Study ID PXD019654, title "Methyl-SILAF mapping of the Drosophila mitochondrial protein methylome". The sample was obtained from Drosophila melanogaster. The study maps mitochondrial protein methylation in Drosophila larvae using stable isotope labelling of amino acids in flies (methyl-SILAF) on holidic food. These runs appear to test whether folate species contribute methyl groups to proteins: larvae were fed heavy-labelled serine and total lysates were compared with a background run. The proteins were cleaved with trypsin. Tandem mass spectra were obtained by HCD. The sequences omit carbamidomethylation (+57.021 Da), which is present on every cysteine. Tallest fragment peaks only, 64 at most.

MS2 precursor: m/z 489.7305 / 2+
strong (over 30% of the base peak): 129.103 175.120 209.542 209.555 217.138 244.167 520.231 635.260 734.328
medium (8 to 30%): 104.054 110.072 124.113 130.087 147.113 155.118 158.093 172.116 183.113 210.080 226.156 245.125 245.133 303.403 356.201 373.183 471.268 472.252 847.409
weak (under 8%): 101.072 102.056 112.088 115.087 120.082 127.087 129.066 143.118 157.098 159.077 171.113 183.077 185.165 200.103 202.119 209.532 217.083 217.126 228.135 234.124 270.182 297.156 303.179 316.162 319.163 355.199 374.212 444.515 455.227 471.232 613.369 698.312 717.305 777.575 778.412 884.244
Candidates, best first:
1. MIVDGCQR (99%)
Calculated mass: 977.4423 Da; Precursor mass error: +4.3 ppm; Cleavages seen: 6 of 7; Organism: Drosophila melanogaster; Measured neutral mass: 977.446 Da
Peaks accounted for: 101.072 is immonium Q, 104.054 is immonium M, 112.088 is immonium R-NH3, 158.093 is y1-NH3, 175.120 is y1, 217.138 is a2, 245.133 is b2, 303.179 is y2, 520.231 is y4, 635.260 is y5, 717.305 is y6-NH3, 734.328 is y6, 847.409 is y7